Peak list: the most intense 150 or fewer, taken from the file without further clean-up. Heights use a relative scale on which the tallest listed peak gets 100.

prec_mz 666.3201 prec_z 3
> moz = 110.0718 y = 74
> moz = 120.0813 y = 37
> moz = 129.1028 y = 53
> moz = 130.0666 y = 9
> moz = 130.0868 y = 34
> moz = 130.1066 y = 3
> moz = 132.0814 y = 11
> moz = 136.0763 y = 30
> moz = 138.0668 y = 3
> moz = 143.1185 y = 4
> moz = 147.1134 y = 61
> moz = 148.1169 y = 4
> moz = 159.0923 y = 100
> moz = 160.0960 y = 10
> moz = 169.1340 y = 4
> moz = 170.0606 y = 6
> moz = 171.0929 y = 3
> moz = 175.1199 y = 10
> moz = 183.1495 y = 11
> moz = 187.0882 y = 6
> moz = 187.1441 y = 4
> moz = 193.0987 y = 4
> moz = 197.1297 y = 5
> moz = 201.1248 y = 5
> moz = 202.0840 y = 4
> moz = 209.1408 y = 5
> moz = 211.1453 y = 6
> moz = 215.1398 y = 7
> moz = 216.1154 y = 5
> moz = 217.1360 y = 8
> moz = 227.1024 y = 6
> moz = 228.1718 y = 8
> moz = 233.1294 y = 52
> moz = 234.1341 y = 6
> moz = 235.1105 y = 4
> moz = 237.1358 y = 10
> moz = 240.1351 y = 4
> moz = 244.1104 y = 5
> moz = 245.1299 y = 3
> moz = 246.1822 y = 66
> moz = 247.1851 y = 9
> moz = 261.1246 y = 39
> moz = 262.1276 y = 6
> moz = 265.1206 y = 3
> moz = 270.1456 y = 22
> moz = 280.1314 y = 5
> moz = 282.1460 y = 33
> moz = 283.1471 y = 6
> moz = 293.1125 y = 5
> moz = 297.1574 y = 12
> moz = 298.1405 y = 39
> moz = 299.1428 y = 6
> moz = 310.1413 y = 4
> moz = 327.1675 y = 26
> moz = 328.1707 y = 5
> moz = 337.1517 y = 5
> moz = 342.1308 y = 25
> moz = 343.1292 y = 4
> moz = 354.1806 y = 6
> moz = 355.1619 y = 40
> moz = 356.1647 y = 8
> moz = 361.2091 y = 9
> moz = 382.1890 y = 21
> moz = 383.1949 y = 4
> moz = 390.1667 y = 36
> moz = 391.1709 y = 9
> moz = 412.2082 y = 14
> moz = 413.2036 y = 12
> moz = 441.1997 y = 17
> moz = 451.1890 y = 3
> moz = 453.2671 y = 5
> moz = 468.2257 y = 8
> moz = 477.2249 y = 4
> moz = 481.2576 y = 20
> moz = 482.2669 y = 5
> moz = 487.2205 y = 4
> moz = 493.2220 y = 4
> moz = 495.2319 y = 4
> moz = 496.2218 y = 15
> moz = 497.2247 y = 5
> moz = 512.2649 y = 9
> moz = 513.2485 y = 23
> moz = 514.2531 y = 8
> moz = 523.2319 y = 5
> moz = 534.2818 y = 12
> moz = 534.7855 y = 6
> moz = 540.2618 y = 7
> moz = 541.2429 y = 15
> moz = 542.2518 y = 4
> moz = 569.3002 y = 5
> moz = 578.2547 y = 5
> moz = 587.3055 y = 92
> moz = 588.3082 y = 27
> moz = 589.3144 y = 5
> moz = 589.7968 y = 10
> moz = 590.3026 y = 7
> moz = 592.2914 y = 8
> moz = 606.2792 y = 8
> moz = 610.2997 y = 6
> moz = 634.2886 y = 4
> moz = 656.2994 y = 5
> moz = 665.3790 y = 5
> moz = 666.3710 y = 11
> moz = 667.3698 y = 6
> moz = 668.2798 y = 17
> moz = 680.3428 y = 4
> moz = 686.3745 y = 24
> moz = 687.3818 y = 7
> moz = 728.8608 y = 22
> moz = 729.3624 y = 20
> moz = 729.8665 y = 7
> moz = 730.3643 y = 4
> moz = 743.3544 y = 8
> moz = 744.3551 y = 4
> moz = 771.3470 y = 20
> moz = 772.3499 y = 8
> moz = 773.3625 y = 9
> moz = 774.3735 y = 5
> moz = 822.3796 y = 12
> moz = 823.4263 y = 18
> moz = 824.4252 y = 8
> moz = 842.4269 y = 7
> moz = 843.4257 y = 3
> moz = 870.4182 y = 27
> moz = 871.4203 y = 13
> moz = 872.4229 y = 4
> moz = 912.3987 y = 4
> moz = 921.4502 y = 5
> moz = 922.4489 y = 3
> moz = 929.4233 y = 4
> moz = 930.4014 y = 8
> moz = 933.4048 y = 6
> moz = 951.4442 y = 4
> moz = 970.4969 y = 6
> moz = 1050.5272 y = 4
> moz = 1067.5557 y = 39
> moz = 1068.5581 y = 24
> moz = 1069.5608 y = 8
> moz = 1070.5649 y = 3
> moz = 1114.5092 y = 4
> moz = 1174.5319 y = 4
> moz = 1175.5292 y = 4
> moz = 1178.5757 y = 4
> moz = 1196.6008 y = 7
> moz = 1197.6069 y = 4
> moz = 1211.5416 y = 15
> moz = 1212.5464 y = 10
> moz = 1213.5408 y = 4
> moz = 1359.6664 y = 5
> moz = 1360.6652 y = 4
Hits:
- SN(-nh3)LGWPYEPFHVPEDVK - 65%
Observed mass: 1995.938 Da
Annotation:
imm. H	110.0718
imm. F	120.0813
y1-H2O	129.1028
y1-NH3	130.0868
y1-H2O iso1	130.1066
imm. Y	136.0763
y1	147.1134
y1 iso1	148.1169
imm. W	159.0923
imm. W iso1	160.0960
internal VP-CO	169.1340
internal VP	197.1297
internal HV-CO	209.1408
internal GW-CO	216.1154
internal PF-CO	217.1360
internal EP	227.1024
y2-H2O	228.1718
internal PY-CO	233.1294
internal PY-CO iso1	234.1341
internal HV	237.1358
internal GW	244.1104
internal PF	245.1299
y2	246.1822
y2 iso1	247.1851
internal PY	261.1246
internal PY iso1	262.1276
internal YE-CO	265.1206
a3	270.1456
b3-H2O	280.1314
internal YE	293.1125
b3	298.1405
b3 iso1	299.1428
a4	327.1675
a4 iso1	328.1707
b4-H2O	337.1517
internal PED	342.1308
b4	355.1619
b4 iso1	356.1647
y3	361.2091
internal PFH	382.1890
internal PFH iso1	383.1949
internal PYE	390.1667
internal PYE iso1	391.1709
internal VPED	441.1997
internal PFHV	481.2576
internal PYEP	487.2205
a5	513.2485
a5 iso1	514.2531
b5-H2O	523.2319
y9++	534.2818
y9++ iso1	534.7855
b5	541.2429
y5-H2O	569.3002
y5	587.3055
y5 iso1	588.3082
y5 iso2	589.3144
y10-H2O++	589.7968
y10-H2O++ iso1	590.3026
internal PYEPF	634.2886
b11++	656.2994
y6	686.3745
y6 iso1	687.3818
y12++	728.8608
y12++ iso1	729.3624
y12++ iso2	729.8665
y12++ iso3	730.3643
internal PYEPFH	771.3470
internal PYEPFH iso1	772.3499
y7	823.4263
y7 iso1	824.4252
b8-H2O	912.3987
b8	930.4014
y8	970.4969
y9-NH3	1050.5272
y9	1067.5557
y9 iso1	1068.5581
y9 iso2	1069.5608
y9 iso3	1070.5649
b10	1174.5319
b10 iso1	1175.5292
y10	1196.6008
y10 iso1	1197.6069
y11	1359.6664
y11 iso1	1360.6652

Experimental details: Enzymatic digestion was performed using trypsin. Note that fragmentation was by HCD.